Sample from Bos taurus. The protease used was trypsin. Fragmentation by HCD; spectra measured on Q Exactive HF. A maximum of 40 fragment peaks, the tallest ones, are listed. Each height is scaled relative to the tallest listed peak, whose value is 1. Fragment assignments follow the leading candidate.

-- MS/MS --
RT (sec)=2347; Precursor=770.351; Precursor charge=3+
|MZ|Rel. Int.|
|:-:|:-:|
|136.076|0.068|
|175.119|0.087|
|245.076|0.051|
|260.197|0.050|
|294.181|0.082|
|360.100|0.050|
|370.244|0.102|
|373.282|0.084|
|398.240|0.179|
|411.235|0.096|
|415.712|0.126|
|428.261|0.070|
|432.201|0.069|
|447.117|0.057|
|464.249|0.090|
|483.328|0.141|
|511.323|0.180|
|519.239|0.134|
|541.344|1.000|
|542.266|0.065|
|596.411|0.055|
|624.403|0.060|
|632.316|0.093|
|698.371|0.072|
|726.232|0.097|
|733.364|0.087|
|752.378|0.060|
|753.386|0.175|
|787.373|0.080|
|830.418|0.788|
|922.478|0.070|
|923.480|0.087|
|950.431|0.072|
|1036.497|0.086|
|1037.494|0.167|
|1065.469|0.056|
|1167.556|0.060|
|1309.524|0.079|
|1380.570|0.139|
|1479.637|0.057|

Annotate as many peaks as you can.
175.119 y1 +R; 432.201 y3 +PC[+57.0215]; 519.239 y4 +S; 632.316 y5 +L; 733.364 y6 +T; 830.418 y7 +P; 415.712 y7^2; 542.266 b5; 787.373 b8 +SGT; 950.431 b9 +Y; 1065.469 b10 +D; 1309.524 b12 +ED; 1380.570 b13 +A; 1479.637 b14 +V; 136.076 imm(Y)

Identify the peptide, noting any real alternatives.
HFSGLSGTYDEDAVPTLSPC[+57.0215]R (confident, 99%)